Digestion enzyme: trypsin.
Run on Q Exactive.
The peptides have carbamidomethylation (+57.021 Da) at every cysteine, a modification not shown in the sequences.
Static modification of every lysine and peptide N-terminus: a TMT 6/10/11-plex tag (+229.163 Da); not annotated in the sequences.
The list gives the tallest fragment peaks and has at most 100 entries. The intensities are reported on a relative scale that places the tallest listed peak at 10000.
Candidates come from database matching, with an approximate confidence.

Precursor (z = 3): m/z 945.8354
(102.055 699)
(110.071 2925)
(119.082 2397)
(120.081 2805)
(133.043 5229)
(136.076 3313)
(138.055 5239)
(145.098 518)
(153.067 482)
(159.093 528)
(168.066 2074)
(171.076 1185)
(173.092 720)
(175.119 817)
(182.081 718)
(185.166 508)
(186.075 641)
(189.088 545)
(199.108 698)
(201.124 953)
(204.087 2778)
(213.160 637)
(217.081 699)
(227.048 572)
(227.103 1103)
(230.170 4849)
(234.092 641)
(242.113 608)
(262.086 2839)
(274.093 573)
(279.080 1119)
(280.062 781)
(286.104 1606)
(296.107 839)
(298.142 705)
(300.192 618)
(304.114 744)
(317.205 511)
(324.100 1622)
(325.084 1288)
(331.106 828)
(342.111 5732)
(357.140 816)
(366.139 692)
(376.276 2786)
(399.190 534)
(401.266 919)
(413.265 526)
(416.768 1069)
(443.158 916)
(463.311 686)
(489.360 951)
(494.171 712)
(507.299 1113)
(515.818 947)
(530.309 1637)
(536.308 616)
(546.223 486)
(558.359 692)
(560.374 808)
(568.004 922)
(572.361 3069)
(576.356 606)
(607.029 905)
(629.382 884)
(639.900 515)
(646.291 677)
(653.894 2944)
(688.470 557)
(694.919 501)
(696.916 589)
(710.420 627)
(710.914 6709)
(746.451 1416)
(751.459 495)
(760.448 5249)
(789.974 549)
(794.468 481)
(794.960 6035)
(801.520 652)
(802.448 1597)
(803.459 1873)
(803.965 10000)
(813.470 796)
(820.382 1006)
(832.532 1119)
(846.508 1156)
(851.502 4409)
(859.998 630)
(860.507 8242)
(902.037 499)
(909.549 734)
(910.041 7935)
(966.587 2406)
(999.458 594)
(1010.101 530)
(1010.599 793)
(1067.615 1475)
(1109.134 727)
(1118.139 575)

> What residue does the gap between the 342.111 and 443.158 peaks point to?
Subtraction gives 101.047, which matches the residue mass of threonine (T) (101.048).

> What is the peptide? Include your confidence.
STGKPTLYNVSLVLSDTASTCY
Assignment confidence: firm, 99%
Could also be: n/a

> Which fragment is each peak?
{"b11 2+": 803.97, "b12 2+": 860.51, "b13 2+": 910.04, "b9 2+": 710.91, "b11-H2O 2+": 794.96, "y2": 342.11, "b10 2+": 760.45, "C(cam) immonium": 133.04, "whole tag": 230.17, "b12-H2O 2+": 851.50, "Y immonium": 136.08, "b7 2+": 572.36, "b8 2+": 653.89, "internal TC": 262.09, "b14 2+": 966.59, "y2-H2O": 324.10, "internal SDT-H2O": 286.10, "b16 2+": 1067.62, "internal ST-H2O": 171.08, "b4": 832.53, "b4 2+": 416.77, "internal SL": 201.12, "b6 2+": 515.82, "y3": 443.16, "b15 2+ 13C": 1010.60, "internal SDT": 304.11, "b17-H2O 2+": 1109.13, "internal TA": 173.09, "y1": 182.08, "internal DT": 217.08, "internal PT": 199.11, "internal TC-CO": 234.09, "internal LV": 213.16, "internal VSL": 300.19, "b17 2+": 1118.14, "internal ST": 189.09, "b15 2+": 1010.10, "internal TA-CO": 145.10, "b1": 317.21, "internal LV-CO": 185.17}

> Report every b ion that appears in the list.
b1, b4, b6, b7, b8, b9, b10, b11, b12, b13, b14, b15, b16 and b17.

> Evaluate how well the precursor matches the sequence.
Calculated m/z: 945.8332; error: +2.3 ppm.